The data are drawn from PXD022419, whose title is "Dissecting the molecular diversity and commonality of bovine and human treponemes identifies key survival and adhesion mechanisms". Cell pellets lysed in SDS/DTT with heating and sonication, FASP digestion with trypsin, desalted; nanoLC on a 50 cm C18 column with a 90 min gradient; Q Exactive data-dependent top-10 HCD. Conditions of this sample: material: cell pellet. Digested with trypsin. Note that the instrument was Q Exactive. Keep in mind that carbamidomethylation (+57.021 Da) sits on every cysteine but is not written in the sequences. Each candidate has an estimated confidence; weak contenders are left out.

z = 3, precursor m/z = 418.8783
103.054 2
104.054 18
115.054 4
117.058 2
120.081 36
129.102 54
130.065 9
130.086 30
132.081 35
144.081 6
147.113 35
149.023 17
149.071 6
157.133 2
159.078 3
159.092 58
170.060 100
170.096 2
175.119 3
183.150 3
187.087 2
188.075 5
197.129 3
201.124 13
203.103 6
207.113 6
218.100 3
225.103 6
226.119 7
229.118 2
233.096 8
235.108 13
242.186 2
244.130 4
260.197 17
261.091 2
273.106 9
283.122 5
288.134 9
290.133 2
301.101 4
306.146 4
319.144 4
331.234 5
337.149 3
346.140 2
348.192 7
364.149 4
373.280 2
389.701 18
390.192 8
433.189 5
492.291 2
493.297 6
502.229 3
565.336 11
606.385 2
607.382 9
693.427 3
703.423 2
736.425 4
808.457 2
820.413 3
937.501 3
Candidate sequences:
#1 WMEDKFSALK, 99%
PTMs: none; Elemental formula: C58H87N13O16S; Calculated monoisotopic mass: 1253.6114 Da; Precursor error: +1.3 ppm; Intensity explained: 45%; Bonds covered: 7 of 9; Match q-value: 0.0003; Source protein: dTDP-4-amino-4,6-dideoxygalactose transaminase (rffA, A0AAE6ITN6); Position in protein: 39-48; Observed mass: 1253.613 Da; Residues the ladder does not order: W1-M2, F6-S7
Fragment assignments: y1 = 147.113, y2 = 260.197, y3 = 331.234, y5 = 565.336, y6 = 693.427, y7 = 808.457, y8 = 937.501, y1-H2O = 129.102, y1-NH3 = 130.086, y2-H2O = 242.186, y4-NH3^2+ = 201.124, a2 = 290.133, internal-FSA-H2O = 288.134, internal-FSA = 306.146, immonium M = 104.054, immonium F = 120.081, immonium W = 159.092